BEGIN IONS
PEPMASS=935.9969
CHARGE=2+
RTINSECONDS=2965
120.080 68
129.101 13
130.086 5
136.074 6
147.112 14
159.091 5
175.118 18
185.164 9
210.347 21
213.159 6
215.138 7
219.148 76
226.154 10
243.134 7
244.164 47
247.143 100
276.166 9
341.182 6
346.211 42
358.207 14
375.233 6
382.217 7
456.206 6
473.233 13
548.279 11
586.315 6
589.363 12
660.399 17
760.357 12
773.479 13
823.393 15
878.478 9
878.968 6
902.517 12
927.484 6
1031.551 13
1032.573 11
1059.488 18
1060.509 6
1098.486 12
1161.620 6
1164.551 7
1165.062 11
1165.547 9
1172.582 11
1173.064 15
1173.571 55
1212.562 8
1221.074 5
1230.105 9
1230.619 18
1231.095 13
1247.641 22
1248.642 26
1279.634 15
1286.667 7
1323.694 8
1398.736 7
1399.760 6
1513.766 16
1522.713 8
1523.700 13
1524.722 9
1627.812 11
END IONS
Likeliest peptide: DYLRPDIGEILIDNPK (99%)
Modifications: none
Formula: C84H135N21O27
Mass error: -2.3 ppm
Intensity explained: 25%
Bonds covered: 10 of 15
Fragment ions: {"y(1)-H2O": 129.10, "y(1)-NH3": 130.09, "Imm-Y": 136.07, "y(1)": 147.11, "y(2)-H2O": 226.15, "y(2)": 244.16, "y(3)-NH3": 341.18, "y(3)": 358.21, "y(4)-NH3": 456.21, "y(4)": 473.23, "b(4)": 548.28, "y(5)": 586.32, "b(6)": 760.36, "y(15)++": 878.48, "precursor-NH3++": 927.48, "b(9)": 1059.49, "b(10)": 1172.58, "y(12)": 1323.69, "b(12)": 1398.74, "b(13)": 1513.77, "b(14)": 1627.81}

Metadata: Enzymatic digestion was performed using trypsin. Spectra were acquired on Q Exactive HF-X.